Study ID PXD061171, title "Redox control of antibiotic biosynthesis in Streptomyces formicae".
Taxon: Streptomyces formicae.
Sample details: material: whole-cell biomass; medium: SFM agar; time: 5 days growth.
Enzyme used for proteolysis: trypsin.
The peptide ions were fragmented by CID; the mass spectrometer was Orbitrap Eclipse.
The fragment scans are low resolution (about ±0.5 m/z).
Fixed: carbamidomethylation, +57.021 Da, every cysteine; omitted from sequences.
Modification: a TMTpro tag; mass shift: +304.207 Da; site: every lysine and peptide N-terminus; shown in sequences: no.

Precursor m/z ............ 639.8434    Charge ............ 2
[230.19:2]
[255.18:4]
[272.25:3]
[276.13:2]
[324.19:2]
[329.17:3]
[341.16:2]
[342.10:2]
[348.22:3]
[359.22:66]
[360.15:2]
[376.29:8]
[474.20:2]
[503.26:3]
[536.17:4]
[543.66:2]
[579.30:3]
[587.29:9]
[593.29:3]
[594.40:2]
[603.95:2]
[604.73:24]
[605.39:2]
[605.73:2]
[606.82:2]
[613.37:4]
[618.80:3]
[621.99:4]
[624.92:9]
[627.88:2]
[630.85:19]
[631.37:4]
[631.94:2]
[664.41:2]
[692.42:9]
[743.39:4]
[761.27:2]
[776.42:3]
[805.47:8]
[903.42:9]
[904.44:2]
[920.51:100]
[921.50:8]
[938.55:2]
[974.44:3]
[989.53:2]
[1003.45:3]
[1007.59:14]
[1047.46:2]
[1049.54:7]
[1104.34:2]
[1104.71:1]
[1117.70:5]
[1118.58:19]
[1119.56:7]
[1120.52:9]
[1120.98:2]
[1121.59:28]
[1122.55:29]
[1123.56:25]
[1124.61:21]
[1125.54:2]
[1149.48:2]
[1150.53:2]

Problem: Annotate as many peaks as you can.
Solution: {"272.25": "y2", "359.22": "y3", "587.29": "y5", "743.39": "y7", "903.42": "y8", "376.29": "b1", "536.17": "b2", "593.29": "b3", "692.42": "b4", "805.47": "b5", "920.51": "b6", "1007.59": "b7", "255.18": "y2-NH3", "342.10": "y3-NH3", "989.53": "b7-H2O", "348.22": "a1", "630.85": "parent-H2O^2+", "360.15": "y3 M+1", "904.44": "y8 M+1", "921.50": "b6 M+1"}

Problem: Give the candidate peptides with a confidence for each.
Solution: ACGVLDSPR
Confidence: 99%

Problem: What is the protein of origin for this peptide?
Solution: Uncharacterized protein (KY5_6096, A0A291QI10), residues 63 to 71.

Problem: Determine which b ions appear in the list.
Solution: b1, b2, b3, b4, b5, b6 and b7.